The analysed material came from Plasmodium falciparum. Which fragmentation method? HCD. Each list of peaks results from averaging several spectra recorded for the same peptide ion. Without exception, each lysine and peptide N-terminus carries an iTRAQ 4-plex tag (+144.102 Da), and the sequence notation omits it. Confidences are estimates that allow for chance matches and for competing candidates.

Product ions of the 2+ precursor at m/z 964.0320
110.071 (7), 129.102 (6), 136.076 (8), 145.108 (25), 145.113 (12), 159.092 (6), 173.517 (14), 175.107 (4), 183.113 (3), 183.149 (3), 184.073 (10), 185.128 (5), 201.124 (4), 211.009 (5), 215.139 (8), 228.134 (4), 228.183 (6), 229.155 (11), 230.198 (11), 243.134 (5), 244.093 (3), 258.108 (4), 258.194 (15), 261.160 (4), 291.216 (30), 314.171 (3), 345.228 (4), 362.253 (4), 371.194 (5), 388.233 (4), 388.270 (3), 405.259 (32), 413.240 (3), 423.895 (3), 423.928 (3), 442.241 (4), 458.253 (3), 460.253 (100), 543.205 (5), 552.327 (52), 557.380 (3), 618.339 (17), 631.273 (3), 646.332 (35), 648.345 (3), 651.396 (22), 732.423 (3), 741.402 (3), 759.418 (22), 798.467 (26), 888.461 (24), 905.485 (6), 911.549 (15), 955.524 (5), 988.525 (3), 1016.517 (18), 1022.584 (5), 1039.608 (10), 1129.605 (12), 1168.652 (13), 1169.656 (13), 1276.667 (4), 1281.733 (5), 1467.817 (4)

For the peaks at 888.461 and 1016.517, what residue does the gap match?
Spacing 128.056 -> glutamine (Q), residue mass 128.059.

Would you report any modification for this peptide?
Negative.

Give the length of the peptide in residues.
13 residues.

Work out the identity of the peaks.
291.216  y1+
405.259  y2+
552.327  y3+
651.396  y4+
798.467  y5+
911.549  y6+
1039.608  y7+
1168.652  y8+
1281.733  y9+
1467.817  y10+
258.194  b1+
345.228  b2+
460.253  b3+
646.332  b4+
759.418  b5+
888.461  b6+
1016.517  b7+
1129.605  b8+
1276.667  b9+
388.233  y2-NH3+
1022.584  y7-NH3+
442.241  b3-H2O+
741.402  b5-H2O+
230.198  a1+
618.339  a4+
988.525  a7+
955.524  prec-NH3++
215.139  LE-CO internal
243.134  LE internal
258.108  EQ internal
261.160  LF internal
371.194  LEQ internal
159.092  imm. W
145.108  intact tag
1169.656  y8+ M+1

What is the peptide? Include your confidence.
1) ISDWLEQLFVFNK (confident)

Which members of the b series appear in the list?
b1, b2, b3, b4, b5, b6, b7, b8 and b9.

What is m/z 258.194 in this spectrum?
At m/z 258.194 the ion is b1+, which denotes the first residue (I), charge 1+.